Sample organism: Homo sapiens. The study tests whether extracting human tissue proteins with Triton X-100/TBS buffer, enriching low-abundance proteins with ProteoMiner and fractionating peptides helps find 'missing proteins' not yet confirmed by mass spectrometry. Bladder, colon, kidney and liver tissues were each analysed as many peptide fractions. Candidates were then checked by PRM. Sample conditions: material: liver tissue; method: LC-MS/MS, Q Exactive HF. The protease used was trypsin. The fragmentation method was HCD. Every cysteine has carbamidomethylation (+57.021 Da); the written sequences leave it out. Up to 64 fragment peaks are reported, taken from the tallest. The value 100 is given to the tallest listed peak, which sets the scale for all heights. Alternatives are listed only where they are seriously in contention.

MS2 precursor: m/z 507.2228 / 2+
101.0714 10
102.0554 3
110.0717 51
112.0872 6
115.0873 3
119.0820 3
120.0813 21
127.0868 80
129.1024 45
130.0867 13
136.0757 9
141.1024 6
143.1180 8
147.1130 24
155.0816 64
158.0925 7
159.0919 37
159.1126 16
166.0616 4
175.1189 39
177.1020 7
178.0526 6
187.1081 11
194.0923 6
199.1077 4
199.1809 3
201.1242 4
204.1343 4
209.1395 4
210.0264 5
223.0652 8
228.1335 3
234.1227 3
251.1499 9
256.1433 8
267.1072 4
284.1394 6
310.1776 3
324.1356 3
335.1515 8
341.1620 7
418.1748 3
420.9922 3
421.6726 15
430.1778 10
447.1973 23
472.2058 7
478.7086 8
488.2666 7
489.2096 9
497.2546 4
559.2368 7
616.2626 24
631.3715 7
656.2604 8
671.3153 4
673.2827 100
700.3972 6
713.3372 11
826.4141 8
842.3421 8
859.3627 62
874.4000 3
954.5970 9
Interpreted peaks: 175.1189 y1; 335.1515 y2; 472.2058 y3; 559.2368 y4; 616.2626 y5; 673.2827 y6; 859.3627 y7; 430.1778 y7++; 478.7086 y8++; 155.0816 b2; 341.1620 b3; 158.0925 y1-NH3; 656.2604 y6-NH3; 842.3421 y7-NH3; 421.6726 y7-NH3++; 127.0868 a2; 256.1433 internal PW-CO; 284.1394 internal PW; 110.0717 immonium H; 112.0872 immonium R-NH3; 159.0919 immonium W
Putative peptide: GPWGGSHCR
Assignment confidence: secure, 99%
Runners-up: -
Modifications: only the fixed ones | Formula: C42H60N16O12S | Theoretical neutral mass: 1012.4297 Da | Source protein: Alanine--glyoxylate aminotransferase 2, mitochondrial (AGXT2, Q9BYV1)